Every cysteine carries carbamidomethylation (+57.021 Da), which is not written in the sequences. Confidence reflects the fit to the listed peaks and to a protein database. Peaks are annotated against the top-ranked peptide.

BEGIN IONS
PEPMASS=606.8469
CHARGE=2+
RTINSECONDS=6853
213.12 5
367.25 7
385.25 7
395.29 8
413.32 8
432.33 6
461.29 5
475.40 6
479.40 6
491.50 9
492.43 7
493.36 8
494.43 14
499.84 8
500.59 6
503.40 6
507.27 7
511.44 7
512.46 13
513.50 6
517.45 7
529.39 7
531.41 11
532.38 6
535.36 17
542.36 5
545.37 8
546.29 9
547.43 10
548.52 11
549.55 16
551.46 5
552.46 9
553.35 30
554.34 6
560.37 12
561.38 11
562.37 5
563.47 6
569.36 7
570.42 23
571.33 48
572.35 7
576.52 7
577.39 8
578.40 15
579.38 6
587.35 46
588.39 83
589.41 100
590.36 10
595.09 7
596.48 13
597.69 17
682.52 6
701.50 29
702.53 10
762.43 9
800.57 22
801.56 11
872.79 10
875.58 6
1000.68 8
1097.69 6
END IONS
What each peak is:
ion	m/z
y4	432.33
y5	531.41
y7	701.50
y8	800.57
y10	1000.68
b2	213.12
b4	413.32
b5	512.46
b6	569.36
b7	682.52
y11-H2O	1097.69
y11-H2O²⁺	549.55
b4-H2O	395.29
b5-H2O	494.43
b6-H2O	551.46
a4	385.25
prec-H2O²⁺	597.69
y7 M+1	702.53
y8 M+1	801.56
Leading candidate: PDSIVGIVAVDK
Confidence: 99%
Lower-ranked matches: none in contention
Mods: none
Chemical formula: C54H93N13O18
Monoisotopic mass: 1211.6762 Da
Error: +2.5 ppm
Intensity explained: 25%
Bonds covered: 6 of 11
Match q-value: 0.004
Source protein: CD109 antigen (CD109, Q6YHK3)
Specificity: one end was not made by the enzyme

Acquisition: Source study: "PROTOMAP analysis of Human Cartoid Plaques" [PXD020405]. The analysed material came from Homo sapiens. The peptides result from digestion with trypsin. How were the ions fragmented? By CID. Fragment masses are of low resolution, good to about 0.5 m/z.